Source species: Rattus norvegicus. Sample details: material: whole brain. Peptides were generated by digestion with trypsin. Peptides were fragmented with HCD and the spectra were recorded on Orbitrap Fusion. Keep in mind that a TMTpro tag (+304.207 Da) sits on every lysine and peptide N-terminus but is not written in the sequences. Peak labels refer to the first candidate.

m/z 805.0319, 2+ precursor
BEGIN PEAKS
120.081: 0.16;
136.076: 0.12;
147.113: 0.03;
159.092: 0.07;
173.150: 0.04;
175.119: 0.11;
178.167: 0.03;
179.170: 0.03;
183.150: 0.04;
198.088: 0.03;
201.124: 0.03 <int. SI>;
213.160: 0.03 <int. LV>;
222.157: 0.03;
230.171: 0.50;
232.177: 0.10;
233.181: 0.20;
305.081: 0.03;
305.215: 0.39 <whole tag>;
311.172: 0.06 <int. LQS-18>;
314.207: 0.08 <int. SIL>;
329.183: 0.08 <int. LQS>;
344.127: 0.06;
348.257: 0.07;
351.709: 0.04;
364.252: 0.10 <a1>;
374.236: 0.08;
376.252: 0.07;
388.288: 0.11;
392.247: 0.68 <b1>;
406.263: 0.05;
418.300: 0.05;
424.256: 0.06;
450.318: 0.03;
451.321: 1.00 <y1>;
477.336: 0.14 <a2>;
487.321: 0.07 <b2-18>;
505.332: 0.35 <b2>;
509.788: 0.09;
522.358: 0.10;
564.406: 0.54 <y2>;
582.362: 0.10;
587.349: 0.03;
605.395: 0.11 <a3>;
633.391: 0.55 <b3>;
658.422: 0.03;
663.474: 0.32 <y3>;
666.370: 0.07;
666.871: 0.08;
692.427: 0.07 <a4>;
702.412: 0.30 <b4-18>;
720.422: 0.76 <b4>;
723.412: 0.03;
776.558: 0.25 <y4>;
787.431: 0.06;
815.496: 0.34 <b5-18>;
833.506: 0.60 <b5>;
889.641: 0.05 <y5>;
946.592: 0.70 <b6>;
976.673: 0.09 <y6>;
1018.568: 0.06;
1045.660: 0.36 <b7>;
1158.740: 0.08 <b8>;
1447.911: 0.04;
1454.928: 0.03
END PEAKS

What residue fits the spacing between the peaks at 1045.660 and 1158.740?
It works out to 113.080, which fits leucine or isoleucine (L/I) (residue mass 113.084).

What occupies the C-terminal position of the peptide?
K, lysine.

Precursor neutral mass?
That works out to 1608.049 Da: (m/z − 1.00728) × 2.

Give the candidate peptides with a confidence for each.
SLQSILVIK [99%]

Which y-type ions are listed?
y1, y2, y3, y4, y5 and y6.